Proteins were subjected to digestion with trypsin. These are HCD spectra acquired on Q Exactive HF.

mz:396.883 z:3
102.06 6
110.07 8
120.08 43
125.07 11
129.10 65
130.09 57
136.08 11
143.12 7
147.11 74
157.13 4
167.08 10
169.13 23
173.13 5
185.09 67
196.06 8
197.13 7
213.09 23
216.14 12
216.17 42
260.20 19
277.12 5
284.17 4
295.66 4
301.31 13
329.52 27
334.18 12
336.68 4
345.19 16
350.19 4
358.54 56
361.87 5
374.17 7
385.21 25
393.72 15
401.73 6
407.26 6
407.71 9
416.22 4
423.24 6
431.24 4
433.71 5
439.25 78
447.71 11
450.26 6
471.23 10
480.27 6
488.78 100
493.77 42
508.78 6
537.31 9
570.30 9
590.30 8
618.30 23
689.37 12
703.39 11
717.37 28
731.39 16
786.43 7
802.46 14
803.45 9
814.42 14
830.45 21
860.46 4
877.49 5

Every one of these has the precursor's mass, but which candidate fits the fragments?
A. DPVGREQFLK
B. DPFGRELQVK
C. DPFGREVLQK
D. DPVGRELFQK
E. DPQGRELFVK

Candidate A: DPVGREQFLK.

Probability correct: 0.99
Marked peaks: {"147.11": "y(1)", "260.20": "y(2)", "407.26": "y(3)", "877.49": "y(7)", "439.25": "y(7)^2", "488.78": "y(8)^2", "537.31": "y(9)^2", "358.54": "y(9)^3", "213.09": "b(2)", "129.10": "y(1)-H2O", "130.09": "y(1)-NH3", "802.46": "y(6)-H2O", "401.73": "y(6)-H2O^2", "860.46": "y(7)-NH3", "480.27": "y(8)-NH3^2", "185.09": "a(2)", "169.13": "PV-CO internal", "197.13": "PV internal", "471.23": "GREQ internal", "102.06": "E immonium", "120.08": "F immonium"}